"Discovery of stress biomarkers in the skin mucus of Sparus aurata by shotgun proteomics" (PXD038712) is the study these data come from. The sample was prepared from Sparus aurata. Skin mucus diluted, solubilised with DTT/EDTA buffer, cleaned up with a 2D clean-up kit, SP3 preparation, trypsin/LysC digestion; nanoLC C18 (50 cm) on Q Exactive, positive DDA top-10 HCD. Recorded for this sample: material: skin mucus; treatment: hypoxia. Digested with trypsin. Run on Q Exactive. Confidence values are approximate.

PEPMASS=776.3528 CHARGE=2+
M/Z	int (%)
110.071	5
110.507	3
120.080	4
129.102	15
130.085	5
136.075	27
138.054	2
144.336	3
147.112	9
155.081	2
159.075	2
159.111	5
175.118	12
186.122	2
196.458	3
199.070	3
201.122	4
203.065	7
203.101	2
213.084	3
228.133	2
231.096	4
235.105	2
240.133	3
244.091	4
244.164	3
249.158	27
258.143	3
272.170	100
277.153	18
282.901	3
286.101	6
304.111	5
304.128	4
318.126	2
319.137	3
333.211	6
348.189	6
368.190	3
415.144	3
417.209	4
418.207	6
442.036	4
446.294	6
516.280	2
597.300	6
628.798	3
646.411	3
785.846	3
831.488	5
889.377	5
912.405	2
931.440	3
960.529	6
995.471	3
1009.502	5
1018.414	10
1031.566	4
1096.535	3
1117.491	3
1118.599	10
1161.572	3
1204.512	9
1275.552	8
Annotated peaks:
y1 175.118
y2 272.170
y7 889.377
y8 1018.414
y9 1117.491
y10 1204.512
y11 1275.552
b2 277.153
b3 348.189
y5-H2O 597.300
b4-H2O 417.209
b5-H2O 516.280
a2 249.158
int. AS 159.075
int. DP 213.084
int. YA 235.105
int. ASV-H2O 240.133
int. EN 244.091
int. ASV 258.143
Imm-Y 136.075
Peptide call: LYASVENC[+57.0215]EVDPR [90%]
PTMs: carbamidomethylation on C8
Elemental formula: C65H102N18O24S
Calculated mass: 1550.7035 Da
Error: -8.0 ppm
Explained intensity: 58%
Bond coverage: 7 of 12
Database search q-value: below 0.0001
Protein's organism: Sparus aurata